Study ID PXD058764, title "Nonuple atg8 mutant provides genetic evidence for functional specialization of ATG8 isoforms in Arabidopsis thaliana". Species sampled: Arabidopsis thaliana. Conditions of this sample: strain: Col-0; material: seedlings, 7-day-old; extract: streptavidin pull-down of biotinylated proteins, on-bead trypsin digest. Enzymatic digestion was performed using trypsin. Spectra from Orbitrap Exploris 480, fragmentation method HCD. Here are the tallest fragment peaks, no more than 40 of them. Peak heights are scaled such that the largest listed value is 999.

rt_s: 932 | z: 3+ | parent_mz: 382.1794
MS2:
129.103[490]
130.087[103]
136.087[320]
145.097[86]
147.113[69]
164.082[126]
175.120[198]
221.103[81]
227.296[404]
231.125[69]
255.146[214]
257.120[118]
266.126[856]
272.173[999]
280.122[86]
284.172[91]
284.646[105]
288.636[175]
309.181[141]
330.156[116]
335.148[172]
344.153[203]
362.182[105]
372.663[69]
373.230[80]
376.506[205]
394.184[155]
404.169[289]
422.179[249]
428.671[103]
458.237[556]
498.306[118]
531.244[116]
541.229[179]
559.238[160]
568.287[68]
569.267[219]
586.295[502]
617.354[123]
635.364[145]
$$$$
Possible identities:
* [+26.0157]-HGNSHQGEPR: 0.90
Mass error: -0.5 ppm | Bond coverage: 9 of 9 | Protein: Keratin, type I cytoskeletal 10 (KRT10, P13645) | Species: Homo sapiens | Precursor neutral mass: 1143.516 Da | Order not fixed by the main ion series: none
Peak annotations: y2 at 272.173, int. HQ at 266.126, y4 at 458.237, y5 at 586.295, a1 at 136.087, b4-H2O at 404.169, b4 at 422.179, y5-NH3 at 569.267, y2-NH3 at 255.146, precursor-NH3^3 at 376.506, b6^2 at 344.153, y1 at 175.120, b5-H2O at 541.229, b3 at 335.148, b5 at 559.238, a4 at 394.184, b1 at 164.082, a5 at 531.244, y5-H2O^2 at 284.646, y6^2 at 362.182, b8-NH3^2 at 428.671, b5^2 at 280.122, b2 at 221.103, b7^2 at 372.663, y5-H2O at 568.287